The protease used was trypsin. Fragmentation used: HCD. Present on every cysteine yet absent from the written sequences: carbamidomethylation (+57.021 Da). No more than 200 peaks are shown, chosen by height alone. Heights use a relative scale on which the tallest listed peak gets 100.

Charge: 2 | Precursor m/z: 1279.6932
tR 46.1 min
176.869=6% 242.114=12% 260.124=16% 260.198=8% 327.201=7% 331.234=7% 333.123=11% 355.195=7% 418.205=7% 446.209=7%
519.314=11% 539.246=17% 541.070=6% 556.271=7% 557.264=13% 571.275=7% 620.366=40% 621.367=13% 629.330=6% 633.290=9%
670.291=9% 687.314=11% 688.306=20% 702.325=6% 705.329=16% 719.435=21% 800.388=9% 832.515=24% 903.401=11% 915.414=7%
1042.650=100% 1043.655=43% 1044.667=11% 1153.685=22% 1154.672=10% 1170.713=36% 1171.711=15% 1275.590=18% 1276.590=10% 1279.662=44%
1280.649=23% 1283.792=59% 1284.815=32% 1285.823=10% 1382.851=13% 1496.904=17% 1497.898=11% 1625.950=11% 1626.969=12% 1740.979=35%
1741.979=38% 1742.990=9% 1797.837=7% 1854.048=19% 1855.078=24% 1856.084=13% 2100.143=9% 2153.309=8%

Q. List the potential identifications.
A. TGTISNMIDENVIQPLLVTSTAIK
Est. probability: 99%

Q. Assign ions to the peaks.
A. 1042.650 (y(10)), 1283.792 (y(12)), 1043.655 (y(10) 13C), 620.366 (y(6)), 1741.979 (y(16) 13C), 1170.713 (y(11)), 1740.979 (y(16)), 832.515 (y(8)), 1153.685 (y(11)-NH3), 719.435 (y(7)), 688.306 (b(7)-NH3), 1854.048 (y(17)), 1275.590 (b(12)), 1496.904 (y(14)), 705.329 (b(7)), 260.124 (b(3)), 1171.711 (y(11) 13C), 1382.851 (y(13)), 621.367 (y(6) 13C), 557.264 (b(6)-NH3), 242.114 (b(3)-H2O), 1497.898 (y(14) 13C), 333.123 (internal SNM), 1625.950 (y(15)), 519.314 (y(5)), 687.314 (b(7)-H2O), 1044.667 (y(10) 13C2), 1276.590 (b(12) 13C), 1742.990 (y(16) 13C2), 800.388 (b(8)-H2O), 260.198 (y(2)), 446.209 (internal ISNM), 915.414 (b(9)-H2O), 327.201 (internal NVI), 556.271 (b(6)-H2O), 355.195 (b(4)-H2O), 331.234 (y(3))